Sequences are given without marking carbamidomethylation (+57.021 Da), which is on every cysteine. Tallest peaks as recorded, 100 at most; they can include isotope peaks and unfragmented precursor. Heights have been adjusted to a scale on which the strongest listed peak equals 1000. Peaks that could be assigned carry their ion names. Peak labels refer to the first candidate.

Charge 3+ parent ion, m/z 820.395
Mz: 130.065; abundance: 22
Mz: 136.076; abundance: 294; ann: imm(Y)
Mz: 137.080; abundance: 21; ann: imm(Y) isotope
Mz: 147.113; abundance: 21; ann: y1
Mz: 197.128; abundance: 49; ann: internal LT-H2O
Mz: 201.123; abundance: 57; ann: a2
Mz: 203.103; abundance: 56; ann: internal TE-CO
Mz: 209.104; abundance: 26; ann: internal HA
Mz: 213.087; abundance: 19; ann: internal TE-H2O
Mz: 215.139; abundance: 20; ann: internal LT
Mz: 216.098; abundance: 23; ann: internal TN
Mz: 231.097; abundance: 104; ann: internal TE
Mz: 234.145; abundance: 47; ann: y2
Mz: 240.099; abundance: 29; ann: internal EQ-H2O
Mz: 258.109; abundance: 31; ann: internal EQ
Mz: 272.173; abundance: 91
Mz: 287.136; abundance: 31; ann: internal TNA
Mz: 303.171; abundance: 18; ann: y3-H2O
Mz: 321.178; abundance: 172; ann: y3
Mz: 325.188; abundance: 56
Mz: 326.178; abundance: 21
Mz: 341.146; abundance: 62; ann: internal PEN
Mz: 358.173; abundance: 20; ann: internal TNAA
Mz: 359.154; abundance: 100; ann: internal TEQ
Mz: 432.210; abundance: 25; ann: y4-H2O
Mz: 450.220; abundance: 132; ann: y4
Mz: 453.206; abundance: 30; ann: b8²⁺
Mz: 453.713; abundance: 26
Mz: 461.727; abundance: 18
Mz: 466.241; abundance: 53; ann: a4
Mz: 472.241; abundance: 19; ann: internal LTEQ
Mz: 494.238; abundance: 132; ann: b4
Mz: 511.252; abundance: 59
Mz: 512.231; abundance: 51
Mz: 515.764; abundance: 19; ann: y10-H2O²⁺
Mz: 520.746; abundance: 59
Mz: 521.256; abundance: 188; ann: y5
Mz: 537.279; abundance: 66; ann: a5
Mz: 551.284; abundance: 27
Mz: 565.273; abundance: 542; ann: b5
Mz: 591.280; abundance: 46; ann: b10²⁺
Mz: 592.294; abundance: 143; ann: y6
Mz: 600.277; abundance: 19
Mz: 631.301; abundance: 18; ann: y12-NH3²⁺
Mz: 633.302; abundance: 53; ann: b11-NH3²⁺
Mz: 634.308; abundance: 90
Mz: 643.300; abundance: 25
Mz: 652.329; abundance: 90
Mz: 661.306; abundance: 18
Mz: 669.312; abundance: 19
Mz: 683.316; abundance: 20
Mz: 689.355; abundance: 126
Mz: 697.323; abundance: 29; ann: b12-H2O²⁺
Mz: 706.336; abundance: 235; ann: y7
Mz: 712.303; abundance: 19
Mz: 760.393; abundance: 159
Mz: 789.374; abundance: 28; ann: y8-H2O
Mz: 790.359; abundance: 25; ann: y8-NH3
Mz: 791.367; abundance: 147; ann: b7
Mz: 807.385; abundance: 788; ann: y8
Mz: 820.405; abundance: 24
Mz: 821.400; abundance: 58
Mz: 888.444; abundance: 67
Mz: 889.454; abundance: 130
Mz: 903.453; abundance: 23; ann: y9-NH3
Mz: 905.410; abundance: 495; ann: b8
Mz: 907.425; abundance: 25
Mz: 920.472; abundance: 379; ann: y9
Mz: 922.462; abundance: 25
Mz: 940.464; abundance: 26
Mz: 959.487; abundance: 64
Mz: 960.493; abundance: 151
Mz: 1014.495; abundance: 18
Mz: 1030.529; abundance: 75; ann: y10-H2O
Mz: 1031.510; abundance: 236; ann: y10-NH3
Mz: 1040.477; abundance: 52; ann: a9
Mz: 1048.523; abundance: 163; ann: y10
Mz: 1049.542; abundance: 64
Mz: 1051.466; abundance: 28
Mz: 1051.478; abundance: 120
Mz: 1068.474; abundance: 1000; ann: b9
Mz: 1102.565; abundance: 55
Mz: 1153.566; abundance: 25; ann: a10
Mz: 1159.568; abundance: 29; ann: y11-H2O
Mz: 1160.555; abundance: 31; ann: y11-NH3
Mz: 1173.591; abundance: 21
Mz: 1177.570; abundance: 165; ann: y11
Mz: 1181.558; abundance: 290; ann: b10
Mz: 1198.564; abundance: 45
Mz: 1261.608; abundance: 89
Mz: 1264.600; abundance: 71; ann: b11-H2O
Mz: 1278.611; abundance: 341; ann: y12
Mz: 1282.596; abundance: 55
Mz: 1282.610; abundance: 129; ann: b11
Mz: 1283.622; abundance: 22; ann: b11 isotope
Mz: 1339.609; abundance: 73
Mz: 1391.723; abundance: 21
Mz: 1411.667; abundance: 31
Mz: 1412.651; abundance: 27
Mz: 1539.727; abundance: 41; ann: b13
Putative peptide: DLQHAPENYLTEQITNAAESSK (0.99)
PTMs: none
Chemical formula: C104H163N29O40
Cleavages seen: 17 of 21
Species: Trichoplusia ni
Order taken from the database: D1-H4, P6-E7

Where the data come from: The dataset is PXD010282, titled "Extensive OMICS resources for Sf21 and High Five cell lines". Species in the dataset: Spodoptera frugiperda and Trichoplusia ni. Sample details: strain: High Five; material: cells; extract: tryptic peptides, high pH reversed-phase prefractionated; method: MaxQuant Andromeda peak list, HCD FTMS. Cleaved with trypsin. Charge deconvolution was applied to those fragments whose charge was readable.